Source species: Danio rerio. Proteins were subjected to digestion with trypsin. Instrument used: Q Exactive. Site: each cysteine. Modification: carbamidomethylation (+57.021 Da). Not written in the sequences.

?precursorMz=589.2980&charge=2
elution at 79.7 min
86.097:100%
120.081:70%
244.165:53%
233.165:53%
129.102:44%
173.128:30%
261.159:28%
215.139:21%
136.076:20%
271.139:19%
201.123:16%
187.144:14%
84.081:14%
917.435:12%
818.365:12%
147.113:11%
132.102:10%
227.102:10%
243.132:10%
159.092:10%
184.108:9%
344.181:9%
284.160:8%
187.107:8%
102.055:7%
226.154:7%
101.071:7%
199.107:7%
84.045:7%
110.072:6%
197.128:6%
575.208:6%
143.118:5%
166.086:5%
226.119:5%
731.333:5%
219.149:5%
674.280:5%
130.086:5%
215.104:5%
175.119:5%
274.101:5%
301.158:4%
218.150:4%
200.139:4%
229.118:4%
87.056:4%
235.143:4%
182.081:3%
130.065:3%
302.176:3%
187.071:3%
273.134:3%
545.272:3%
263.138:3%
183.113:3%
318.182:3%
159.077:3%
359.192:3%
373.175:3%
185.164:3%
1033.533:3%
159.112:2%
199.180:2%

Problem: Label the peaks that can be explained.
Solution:
84.045 → immonium E-H2O
84.081 → immonium K-NH3
86.097 → immonium L/I
102.055 → immonium E
120.081 → immonium F
129.102 → y1-H2O
130.086 → y1-NH3
147.113 → y1
159.077 → GE-CO internal
159.092 → immonium W
159.112 → VS-CO internal
187.071 → GE internal
187.107 → VS internal
226.154 → y2-H2O
233.165 → a2
244.165 → y2
261.159 → b2
274.101 → SGE internal
359.192 → y3
545.272 → y4
731.333 → y6
818.365 → y7
917.435 → y8

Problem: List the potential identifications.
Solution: LFVSGEWDPK
Certainty: 99%
Could also be: -

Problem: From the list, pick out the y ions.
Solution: y1, y2, y3, y4, y6, y7 and y8.